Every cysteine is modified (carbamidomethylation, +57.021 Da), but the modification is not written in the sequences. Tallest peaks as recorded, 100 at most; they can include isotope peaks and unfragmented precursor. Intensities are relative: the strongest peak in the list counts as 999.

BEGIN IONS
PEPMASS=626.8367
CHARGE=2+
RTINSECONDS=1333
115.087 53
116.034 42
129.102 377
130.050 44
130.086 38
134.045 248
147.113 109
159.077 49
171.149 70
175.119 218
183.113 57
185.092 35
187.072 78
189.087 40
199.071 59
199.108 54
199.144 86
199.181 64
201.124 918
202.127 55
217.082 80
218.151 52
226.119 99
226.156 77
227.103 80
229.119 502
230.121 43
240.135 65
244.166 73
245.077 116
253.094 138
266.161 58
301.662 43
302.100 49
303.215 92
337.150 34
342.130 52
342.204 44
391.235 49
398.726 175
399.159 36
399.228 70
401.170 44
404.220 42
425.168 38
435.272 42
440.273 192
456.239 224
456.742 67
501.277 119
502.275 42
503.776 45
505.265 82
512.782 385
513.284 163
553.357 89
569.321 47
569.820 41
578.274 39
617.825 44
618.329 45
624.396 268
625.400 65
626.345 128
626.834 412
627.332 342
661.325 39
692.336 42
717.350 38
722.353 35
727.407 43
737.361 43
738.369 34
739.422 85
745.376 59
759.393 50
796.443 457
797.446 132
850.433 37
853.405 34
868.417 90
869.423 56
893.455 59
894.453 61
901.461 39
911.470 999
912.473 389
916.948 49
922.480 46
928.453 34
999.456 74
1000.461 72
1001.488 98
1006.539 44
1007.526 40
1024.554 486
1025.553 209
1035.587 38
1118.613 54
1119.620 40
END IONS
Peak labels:
911.470  y8
201.124  a2
229.119  b2
1024.554  y9
796.443  y7
626.834  p^2
912.473  y8+i
512.782  y9^2
627.332  p^2+i
624.396  y5
456.239  y8^2
175.119  y1
1025.553  y9+i
440.273  y3
398.726  y7^2
513.284  y9^2+i
797.446  y7+i
303.215  y2
553.357  y4
739.422  y6
187.072  int. DA
399.228  y7^2+i
456.742  y8^2+i
625.400  y5+i
894.453  y8-NH3
893.455  y8-H2O
266.161  int. HK
202.127  a2+i
159.077  int. DA-CO
569.321  y10^2
618.329  p-NH3^2
503.776  y9-H2O^2
342.204  b3
1006.539  y9-H2O
401.170  int. IN(deam)GD
230.121  b2+i
569.820  y10^2+i
1007.526  y9-NH3
Putative peptide: DIIN(deam)GDAIHKR, 0.99
Mods: deamidation on N4; Elemental formula: C53H89N17O18; Theoretical neutral mass: 1251.6571 Da; Share of listed intensity explained: 65%; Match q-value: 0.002; Protein's organism: Mus musculus; Observed mass: 1251.659 Da

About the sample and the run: Organism of origin: Mus musculus. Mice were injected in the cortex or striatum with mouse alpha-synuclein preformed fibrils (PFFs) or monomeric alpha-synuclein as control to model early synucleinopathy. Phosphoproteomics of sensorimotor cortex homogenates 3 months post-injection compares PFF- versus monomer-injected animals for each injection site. Sample details: strain: C57; material: sensorimotor cortex homogenate; treatment: alpha-synuclein preformed fibrils; time: 3 months post-injection; extract: phosphopeptide enrichment (PolyMAC). For digestion, trypsin was used. Instrument: Orbitrap Fusion Lumos; fragmentation: HCD.